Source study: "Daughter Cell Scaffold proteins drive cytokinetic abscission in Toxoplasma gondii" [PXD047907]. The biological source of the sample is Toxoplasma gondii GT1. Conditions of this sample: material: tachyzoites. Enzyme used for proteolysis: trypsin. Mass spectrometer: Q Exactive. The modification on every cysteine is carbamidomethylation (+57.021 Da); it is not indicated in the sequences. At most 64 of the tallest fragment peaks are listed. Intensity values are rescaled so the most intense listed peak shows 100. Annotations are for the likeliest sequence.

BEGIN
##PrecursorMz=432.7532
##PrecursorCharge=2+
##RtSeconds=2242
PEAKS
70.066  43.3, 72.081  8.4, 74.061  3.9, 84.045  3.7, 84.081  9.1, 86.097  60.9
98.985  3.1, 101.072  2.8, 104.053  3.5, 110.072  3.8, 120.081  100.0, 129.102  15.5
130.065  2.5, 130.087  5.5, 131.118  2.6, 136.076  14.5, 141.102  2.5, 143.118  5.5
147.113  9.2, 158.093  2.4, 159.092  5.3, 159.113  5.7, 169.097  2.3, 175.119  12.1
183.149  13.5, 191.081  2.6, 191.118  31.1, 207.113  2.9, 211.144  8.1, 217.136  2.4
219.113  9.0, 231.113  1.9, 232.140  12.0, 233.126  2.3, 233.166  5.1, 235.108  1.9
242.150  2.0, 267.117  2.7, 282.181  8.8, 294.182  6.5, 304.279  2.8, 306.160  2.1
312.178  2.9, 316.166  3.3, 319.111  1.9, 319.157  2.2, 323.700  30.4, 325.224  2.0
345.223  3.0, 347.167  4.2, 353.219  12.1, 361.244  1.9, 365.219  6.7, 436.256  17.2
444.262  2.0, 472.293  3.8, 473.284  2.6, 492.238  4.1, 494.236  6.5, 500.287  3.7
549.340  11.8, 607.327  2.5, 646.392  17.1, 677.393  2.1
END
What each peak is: y1 +K 147.113, y2 +F 294.182, y3 +A 365.219, y4 +A 436.256, y5 +L 549.340, y6 +P 646.392, y6++ 323.700, b2 +FA 219.113, b3 +P 316.166, b5 +LA 500.287, y1-H2O 129.102, y1-NH3 130.087, a2 191.118, a5 472.293, int(AP-CO) 141.102, int(AP) 169.097, int(PL-CO) 183.149, int(PL) 211.144, int(APL) 282.181, int(APLA) 353.219, imm P 70.066, imm K-NH3 84.081, imm L/I 86.097, imm F 120.081
Assignment: FAPLAAFK (0.99)
Explained intensity: 73%; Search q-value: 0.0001; Source protein: Putative notchless (TGGT1_215740, A0A125YN31); Species: Toxoplasma gondii; Residues the ladder does not order: F1-A2